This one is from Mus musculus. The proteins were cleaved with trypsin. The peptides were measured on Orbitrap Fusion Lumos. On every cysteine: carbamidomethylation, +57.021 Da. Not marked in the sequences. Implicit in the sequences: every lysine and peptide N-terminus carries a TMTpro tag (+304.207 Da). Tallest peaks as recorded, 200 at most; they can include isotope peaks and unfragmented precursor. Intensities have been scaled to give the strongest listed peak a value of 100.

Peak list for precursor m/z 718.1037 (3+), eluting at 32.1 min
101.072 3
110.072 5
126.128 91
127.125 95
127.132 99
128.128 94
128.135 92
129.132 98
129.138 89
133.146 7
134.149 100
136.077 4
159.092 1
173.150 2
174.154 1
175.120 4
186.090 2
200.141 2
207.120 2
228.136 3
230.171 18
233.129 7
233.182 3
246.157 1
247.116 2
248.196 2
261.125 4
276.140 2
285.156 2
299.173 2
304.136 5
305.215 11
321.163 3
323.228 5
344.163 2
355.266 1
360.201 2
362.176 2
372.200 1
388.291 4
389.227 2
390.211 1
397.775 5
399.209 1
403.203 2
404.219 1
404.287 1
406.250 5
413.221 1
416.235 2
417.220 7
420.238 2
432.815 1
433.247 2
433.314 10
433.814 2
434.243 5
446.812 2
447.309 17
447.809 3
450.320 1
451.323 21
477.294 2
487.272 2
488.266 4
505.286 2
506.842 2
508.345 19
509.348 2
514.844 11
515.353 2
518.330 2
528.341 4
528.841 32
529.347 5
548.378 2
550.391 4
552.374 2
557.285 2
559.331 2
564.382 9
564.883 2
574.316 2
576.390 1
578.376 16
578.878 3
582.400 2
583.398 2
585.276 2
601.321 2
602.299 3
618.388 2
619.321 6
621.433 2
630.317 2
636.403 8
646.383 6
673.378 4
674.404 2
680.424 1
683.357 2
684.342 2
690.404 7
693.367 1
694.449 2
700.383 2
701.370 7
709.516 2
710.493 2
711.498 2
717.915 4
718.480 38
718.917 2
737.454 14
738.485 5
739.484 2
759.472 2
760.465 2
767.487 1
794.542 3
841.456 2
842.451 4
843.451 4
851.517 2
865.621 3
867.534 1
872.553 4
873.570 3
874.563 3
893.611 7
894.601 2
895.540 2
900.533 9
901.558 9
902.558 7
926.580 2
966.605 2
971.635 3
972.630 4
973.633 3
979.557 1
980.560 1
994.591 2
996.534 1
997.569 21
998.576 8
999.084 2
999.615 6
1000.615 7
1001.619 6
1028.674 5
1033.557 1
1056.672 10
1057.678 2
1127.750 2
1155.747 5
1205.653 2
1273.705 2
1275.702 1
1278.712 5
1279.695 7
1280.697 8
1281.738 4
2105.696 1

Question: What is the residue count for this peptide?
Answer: A total of 11 residues.

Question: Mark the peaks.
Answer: [(451.323, "y1 +K"), (508.345, "y2 +G"), (636.403, "y3 +Q"), (737.454, "y4 +T"), (997.569, "y6 +PY"), (794.542, "b2 +KG"), (397.775, "b2(2+)"), (893.611, "b3 +V"), (447.309, "b3(2+)"), (1056.672, "b4 +Y"), (528.841, "b4(2+)"), (1155.747, "b5 +V"), (578.376, "b5(2+)"), (433.314, "y1-H2O"), (979.557, "y6-H2O"), (618.388, "b6-NH3(2+)"), (865.621, "a3"), (1028.674, "a4"), (1127.750, "a5"), (101.072, "imm Q"), (136.077, "imm Y"), (305.215, "cleaved tag"), (126.128, "reporter ion"), (127.125, "reporter ion"), (127.132, "reporter ion"), (128.128, "reporter ion"), (128.135, "reporter ion"), (129.132, "reporter ion"), (129.138, "reporter ion"), (133.146, "reporter ion"), (134.149, "reporter ion"), (447.809, "b3(2+) M+1"), (509.348, "y2 M+1"), (529.347, "b4(2+) M+1"), (578.878, "b5(2+) M+1"), (980.560, "y6-H2O M+1"), (998.576, "y6 M+1"), (1057.678, "b4 M+1")]

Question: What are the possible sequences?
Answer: KGVYVPYTQGK - very strong, 99%